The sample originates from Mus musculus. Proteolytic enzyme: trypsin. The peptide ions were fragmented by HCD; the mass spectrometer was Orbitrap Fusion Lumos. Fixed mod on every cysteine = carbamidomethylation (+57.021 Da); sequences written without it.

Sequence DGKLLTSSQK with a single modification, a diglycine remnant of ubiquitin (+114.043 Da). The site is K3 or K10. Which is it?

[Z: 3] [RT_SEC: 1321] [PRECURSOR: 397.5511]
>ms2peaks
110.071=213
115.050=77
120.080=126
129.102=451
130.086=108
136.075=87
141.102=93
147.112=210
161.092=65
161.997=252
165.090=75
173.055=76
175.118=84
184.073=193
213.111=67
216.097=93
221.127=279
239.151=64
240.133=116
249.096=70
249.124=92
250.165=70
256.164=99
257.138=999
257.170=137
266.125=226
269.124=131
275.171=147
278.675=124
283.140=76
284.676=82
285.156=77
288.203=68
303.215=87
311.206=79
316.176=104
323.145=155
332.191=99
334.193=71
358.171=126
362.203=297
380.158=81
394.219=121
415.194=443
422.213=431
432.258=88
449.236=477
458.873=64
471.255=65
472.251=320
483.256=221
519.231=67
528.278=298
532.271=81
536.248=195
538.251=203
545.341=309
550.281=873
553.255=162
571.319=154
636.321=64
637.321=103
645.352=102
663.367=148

What is seen for b3 at 415.194, y4 at 449.236 and y5 at 550.281 fits K3 and does not fit K10. K3 is the site: DGK(gg)LLTSSQK.

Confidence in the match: 99%
Fragment ions: 129.102 y1-H2O; 130.086 y1-NH3; 147.112 y1; 173.055 b2; 275.171 y2; 332.191 y6^2; 362.203 y3; 415.194 b3; 449.236 y4; 528.278 b4; 532.271 y5-H2O; 550.281 y5; 645.352 y6-H2O; 663.367 y6